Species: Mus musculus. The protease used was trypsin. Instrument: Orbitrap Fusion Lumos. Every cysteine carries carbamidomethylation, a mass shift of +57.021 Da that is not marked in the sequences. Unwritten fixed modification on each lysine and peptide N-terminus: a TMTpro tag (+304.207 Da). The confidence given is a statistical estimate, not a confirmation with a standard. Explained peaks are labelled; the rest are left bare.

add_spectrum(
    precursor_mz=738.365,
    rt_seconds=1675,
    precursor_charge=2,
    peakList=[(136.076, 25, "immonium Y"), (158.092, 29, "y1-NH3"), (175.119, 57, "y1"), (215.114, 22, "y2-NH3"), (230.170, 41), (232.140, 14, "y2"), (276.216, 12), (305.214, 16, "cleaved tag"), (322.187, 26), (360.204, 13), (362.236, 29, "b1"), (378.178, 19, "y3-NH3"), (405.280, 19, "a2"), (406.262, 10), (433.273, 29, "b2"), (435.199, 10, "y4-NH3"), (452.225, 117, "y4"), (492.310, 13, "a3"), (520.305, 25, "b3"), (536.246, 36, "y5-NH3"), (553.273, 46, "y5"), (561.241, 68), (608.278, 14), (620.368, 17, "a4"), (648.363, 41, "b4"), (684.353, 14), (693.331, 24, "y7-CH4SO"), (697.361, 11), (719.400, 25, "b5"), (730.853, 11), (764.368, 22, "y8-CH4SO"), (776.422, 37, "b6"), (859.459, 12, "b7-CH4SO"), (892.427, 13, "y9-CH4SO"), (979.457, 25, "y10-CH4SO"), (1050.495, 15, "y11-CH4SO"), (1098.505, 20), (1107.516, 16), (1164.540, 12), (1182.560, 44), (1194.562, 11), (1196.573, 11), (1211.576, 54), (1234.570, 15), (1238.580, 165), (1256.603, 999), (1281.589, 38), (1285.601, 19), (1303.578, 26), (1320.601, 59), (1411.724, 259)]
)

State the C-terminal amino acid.
R, that is, arginine.

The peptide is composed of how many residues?
Peptide length = 12 residues.

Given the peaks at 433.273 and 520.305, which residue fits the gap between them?
With a residue mass of 87.032, serine (S) matches the gap of 87.032.

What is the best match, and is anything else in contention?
{"GASQAGM[+15.9949]TGYGR": "99%"}